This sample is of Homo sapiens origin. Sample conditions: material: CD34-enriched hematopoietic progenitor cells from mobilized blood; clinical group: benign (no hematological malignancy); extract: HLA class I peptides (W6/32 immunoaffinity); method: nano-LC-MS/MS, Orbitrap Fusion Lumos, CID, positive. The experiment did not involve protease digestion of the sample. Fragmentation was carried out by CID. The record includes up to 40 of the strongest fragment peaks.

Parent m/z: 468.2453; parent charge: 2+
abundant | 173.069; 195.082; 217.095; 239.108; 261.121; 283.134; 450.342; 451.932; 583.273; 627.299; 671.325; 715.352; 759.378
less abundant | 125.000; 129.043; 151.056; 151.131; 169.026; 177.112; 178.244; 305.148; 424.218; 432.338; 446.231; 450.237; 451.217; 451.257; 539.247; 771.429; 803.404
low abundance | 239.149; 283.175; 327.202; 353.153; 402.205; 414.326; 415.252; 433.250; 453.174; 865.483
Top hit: VLNTGADVF
Posterior probability: 0.90
Calculated mass: 934.4760 Da | Precursor error: +0.1 ppm | Intensity explained: 10% | Taxon: Homo sapiens
What each peak is:
b3+: 327.202
y4+: 451.217
b7+: 671.325